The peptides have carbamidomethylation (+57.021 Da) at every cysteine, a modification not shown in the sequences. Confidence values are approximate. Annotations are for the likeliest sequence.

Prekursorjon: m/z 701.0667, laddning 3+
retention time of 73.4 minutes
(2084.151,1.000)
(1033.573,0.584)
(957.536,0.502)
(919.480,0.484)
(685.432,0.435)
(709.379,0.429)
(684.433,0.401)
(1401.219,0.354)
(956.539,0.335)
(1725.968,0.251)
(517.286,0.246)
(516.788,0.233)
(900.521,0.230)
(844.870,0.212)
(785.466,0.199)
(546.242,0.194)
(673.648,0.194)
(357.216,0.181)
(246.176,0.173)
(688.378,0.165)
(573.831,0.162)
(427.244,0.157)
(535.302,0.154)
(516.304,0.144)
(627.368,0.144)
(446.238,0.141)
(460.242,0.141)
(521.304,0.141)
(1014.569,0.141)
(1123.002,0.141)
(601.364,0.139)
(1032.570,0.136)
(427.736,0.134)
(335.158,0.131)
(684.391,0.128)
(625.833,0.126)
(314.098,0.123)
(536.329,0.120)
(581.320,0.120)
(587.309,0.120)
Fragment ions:
y2+	246.176
y3-H2O+	357.216
b9++	460.242
b10++	516.788
b10++ iso1	517.286
y10++	535.302
y6+	684.433
b14++	709.379
y7+	785.466
b9+	919.480
y9+	956.539
b10-H2O+	1014.569
b10+	1032.570
Best hit: GKIYGSALELIGNTPLVEVK
Posterior probability: 0.90
PTMs: none | Molecular formula: C96H161N23O29 | Calculated monoisotopic mass: 2100.1831 Da | Mass error: -2.3 ppm | Share of listed intensity explained: 34% | Cleavages seen: 6 of 19 | Observed mass: 2100.178 Da

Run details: The peptides result from digestion with trypsin.